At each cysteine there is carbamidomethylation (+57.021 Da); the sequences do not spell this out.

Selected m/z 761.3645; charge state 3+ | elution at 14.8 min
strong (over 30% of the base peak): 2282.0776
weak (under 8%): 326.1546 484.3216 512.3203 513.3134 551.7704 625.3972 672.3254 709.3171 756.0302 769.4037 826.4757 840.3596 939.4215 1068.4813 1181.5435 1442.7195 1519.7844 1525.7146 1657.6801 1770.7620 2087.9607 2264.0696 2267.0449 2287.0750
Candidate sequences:
1. KAAQILGGSCDIEVMEMHHR, probability 0.90
Mods: only the fixed ones
Monoisotopic mass: 2281.0766 Da
Matched intensity: 82%
From protein: 4-hydroxy-tetrahydrodipicolinate reductase (dapB, B2UMF1)
Residues: 115-134
Protein's organism: Akkermansia muciniphila
Neutral mass: 2281.072 Da
Order not fixed by the main ion series: K1-I5, G7-S9, C10-D11, E16-R20
Fragment assignments: {"a5": 484.32, "b5": 512.32, "b6": 625.40, "b13^2+": 672.33, "y5": 709.32, "b9": 826.48, "y6": 840.36, "y7": 939.42, "y8": 1068.48, "y9": 1181.54, "b14": 1442.72, "y14": 1657.68, "y15": 1770.76, "parent": 2282.08}

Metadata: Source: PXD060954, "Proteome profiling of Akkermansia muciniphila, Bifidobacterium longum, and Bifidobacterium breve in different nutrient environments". The sample derives from Akkermansia muciniphila ATCC BAA-835. The sample: strain: ATCC BAA-835; treatment: monoculture; medium: BHI base medium; material: cell pellet; time: 24 h. The protease here was trypsin. MS instrument: timsTOF Pro.